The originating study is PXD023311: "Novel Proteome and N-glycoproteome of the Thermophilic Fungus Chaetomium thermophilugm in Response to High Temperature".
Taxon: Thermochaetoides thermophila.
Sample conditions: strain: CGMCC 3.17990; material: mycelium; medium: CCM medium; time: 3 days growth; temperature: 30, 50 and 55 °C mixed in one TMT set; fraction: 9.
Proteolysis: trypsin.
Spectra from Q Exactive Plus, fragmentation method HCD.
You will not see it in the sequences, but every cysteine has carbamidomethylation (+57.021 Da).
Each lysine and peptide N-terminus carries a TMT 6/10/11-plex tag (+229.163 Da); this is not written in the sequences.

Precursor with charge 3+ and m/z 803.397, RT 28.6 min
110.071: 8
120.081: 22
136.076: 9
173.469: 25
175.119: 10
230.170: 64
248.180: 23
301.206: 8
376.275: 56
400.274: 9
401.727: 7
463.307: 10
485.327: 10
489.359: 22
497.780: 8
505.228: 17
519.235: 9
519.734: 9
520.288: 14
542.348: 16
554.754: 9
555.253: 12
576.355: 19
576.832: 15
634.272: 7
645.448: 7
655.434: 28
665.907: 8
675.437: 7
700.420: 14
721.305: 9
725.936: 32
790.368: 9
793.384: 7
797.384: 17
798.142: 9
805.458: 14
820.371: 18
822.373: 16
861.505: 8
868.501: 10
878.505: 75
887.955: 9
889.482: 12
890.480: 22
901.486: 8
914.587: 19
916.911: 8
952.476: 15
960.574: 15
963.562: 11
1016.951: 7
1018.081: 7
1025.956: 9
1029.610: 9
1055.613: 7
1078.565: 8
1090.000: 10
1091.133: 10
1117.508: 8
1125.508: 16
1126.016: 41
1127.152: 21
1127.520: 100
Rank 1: not identified
Measured neutral mass: 2407.169 Da